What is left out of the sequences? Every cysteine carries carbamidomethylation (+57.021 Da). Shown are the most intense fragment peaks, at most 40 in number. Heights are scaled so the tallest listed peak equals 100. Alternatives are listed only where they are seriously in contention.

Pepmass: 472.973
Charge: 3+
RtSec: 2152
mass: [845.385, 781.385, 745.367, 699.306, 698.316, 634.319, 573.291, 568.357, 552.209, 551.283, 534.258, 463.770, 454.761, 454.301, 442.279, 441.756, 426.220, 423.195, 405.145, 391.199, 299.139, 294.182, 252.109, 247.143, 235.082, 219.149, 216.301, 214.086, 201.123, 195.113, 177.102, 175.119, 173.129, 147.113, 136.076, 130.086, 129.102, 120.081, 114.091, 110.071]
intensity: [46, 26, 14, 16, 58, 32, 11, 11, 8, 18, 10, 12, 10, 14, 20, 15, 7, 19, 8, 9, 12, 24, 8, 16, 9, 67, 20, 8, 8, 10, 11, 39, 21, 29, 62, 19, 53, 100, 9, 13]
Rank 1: KLIHLEIKPAVR
Confidence: 60%
Competing matches: something else (40%)
Measured neutral mass: 1415.897 Da
Fragment ions:
110.071 imm. H
175.119 y1
442.279 y4

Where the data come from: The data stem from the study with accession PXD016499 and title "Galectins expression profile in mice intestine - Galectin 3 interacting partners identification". Taxonomy: Mus musculus. For digestion, trypsin was used. Fragmentation was done with HCD.